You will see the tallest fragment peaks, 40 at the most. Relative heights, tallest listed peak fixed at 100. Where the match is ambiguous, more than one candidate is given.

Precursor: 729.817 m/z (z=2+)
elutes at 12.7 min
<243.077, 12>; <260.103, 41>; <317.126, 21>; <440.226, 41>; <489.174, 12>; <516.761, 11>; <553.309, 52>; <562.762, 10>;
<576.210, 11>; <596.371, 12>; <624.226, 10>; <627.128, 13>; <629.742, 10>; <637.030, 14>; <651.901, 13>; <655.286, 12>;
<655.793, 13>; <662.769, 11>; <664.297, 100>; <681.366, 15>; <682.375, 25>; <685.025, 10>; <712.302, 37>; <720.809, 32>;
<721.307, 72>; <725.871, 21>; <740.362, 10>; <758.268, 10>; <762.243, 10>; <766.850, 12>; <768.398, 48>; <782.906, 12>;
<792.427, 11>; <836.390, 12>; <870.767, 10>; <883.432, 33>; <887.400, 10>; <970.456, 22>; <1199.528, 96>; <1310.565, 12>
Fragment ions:
  440.23 y4
  553.31 y5 +L
  681.37 y7 +GA
  768.40 y8 +S
  883.43 y9 +D
  970.46 y10 +S
  1199.53 y13 +GGD
  664.30 y14++ +Q
  260.10 b2 +MQ
  317.13 b3 +G
  489.17 b5 +GD
  576.21 b6 +S
  1310.57 y14-NH3
  655.29 y14-H2O++
  243.08 b2-NH3
  662.77 b14-NH3++
  720.81 prec-H2O++
  721.31 prec-NH3++
  655.79 y14-H2O++ 13C
Peptide call: MQGGDSDSGALGQHV (very strong, 99%)
Modifications: none; Chemical formula: C57H91N19O24S; Monoisotopic mass: 1457.6205 Da; Intensity explained: 70%; Bonds covered: 9 of 14; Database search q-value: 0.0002; From protein: Septin-2 (Septin2, P42208); Measured neutral mass: 1457.619 Da; Order taken from the database: G4-D5, G9-A10, G12-V15

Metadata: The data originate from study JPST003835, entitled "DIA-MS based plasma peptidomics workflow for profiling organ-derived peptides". The sample was sourced from Mus musculus. Conditions of this sample: material: kidney; extract: endogenous peptide extract. The peptides under study were measured in the absence of a protease digestion step. MS used: timsTOF HT.